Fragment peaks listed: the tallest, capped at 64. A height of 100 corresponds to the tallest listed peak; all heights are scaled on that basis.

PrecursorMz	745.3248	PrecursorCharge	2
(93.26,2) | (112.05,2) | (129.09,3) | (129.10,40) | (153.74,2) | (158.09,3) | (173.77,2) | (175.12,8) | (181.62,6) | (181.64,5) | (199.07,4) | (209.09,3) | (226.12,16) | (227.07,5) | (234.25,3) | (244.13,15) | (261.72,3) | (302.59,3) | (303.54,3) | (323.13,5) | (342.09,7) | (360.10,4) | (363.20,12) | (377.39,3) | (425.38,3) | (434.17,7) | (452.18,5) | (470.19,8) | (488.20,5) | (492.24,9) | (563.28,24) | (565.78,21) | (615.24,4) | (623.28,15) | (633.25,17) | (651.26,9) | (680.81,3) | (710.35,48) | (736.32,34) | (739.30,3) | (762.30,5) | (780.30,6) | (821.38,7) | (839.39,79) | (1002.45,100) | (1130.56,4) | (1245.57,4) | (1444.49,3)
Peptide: EDDKYEFAESTR (99%)
Modified residues: none
Molecular formula: C63H92N16O26
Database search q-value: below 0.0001
Order taken from the database: S10-T11
Ion assignments: 158.09 = y1-17, 175.12 = y1, 227.07 = b2-18, 244.13 = internal DK, 342.09 = b3-18, 360.10 = b3, 363.20 = y3, 470.19 = b4-18, 488.20 = b4, 492.24 = y4, 563.28 = y5, 565.78 = y9^2, 623.28 = y10^2, 633.25 = b5-18, 651.26 = b5, 680.81 = y11^2, 710.35 = y6, 736.32 = parent-18^2, 762.30 = b6-18, 780.30 = b6, 821.38 = y7-18, 839.39 = y7, 1002.45 = y8, 1245.57 = y10

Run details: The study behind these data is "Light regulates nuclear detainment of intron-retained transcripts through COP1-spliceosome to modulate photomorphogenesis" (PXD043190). The sample was taken from Arabidopsis thaliana. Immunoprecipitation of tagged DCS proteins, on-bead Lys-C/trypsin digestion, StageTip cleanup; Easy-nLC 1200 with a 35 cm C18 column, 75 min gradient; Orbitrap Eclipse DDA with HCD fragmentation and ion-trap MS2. Experimental condition: genotype: DCS1 overexpression (YFP tag); treatment: immunoprecipitation bait DCS1 (YFP tag). Digested with trypsin. Fragmentation | HCD.